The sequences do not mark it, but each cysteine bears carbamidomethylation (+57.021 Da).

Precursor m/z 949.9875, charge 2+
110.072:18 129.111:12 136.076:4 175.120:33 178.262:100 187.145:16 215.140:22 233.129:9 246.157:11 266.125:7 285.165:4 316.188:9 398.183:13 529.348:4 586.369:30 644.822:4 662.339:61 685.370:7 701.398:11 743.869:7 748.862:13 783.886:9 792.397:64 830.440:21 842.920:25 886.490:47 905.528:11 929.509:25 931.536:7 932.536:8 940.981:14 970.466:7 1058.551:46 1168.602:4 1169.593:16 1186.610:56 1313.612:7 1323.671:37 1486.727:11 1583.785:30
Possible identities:
1. TLTPYHQEVEDNIIAR | 99%
Mods: none | Chemical formula: C83H131N23O28 | Calculated mass: 1897.9534 Da | Backbone bonds with an ion: 12 of 15 | Taxon: Rhizobium etli | Stretches of unproven order: T1-L2, N12-I14
Ion assignments:
110.072 imm(H)
136.076 imm(Y)
175.120 y1
187.145 a2
215.140 b2
246.157 y2
266.125 int. HQ
316.188 b3
398.183 int. PYH
586.369 y5
662.339 y11++
701.398 y6
743.869 y12++
783.886 y13-NH3++
792.397 y13++
830.440 y7
842.920 y14++
929.509 y8
940.981 parent-H2O++
970.466 b8
1058.551 y9
1168.602 y10-H2O
1169.593 y10-NH3
1186.610 y10
1313.612 b11
1323.671 y11
1486.727 y12
1583.785 y13

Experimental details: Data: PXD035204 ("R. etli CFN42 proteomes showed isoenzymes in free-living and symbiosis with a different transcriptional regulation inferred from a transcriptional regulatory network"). Sample source (organism): Rhizobium etli CFN 42. Conditions of this sample: strain: CFN42; material: bacteroids from root nodules; setting: symbiosis with Phaseolus vulgaris; time: 18 days post-inoculation. Protease for the digest: trypsin. Fragmentation was carried out by HCD, with LTQ as the instrument.